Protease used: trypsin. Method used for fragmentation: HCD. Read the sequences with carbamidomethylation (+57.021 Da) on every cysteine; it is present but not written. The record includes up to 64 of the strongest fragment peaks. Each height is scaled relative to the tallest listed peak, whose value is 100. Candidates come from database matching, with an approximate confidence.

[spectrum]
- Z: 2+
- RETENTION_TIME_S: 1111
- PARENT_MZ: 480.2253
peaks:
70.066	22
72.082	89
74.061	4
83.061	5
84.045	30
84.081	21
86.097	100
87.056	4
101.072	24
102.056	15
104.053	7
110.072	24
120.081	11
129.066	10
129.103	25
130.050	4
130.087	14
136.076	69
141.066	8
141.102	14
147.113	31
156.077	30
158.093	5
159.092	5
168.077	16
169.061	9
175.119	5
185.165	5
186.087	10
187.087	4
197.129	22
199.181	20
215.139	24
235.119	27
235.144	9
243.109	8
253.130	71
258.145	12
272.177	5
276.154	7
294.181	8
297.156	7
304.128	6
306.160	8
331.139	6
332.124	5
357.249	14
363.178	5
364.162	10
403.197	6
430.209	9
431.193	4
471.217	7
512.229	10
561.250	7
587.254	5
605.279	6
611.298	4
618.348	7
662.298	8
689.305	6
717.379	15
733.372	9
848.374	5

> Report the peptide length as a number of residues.
8 residues long.

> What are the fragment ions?
| m/z | ion |
|---|---|
| 156.077 | y1 |
| 253.130 | y2 |
| 512.229 | y4 |
| 611.298 | y5 |
| 186.087 | b2 |
| 235.119 | y2-H2O |
| 363.178 | y3-H2O |
| 364.162 | y3-NH3 |
| 168.077 | b2-H2O |
| 169.061 | b2-NH3 |
| 331.139 | b3-H2O |
| 332.124 | b3-NH3 |
| 430.209 | b4-H2O |
| 431.193 | b4-NH3 |
| 561.250 | b5-H2O |
| 689.305 | b6-H2O |
| 101.072 | a1 |
| 158.093 | a2 |
| 471.217 | prec-H2O 2+ |
| 70.066 | P immonium |
| 72.082 | V immonium |
| 84.045 | Q-NH3 immonium |
| 104.053 | M immonium |
| 110.072 | H immonium |
| 136.076 | Y immonium |

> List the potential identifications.
QGYVMQPH - very high, 99%

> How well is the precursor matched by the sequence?
The error is +3.1 ppm relative to the theoretical m/z of 480.2238.

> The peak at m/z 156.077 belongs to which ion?
m/z 156.077 represents y1, namely the last residue (H), charge 1+.

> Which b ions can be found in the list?
b2.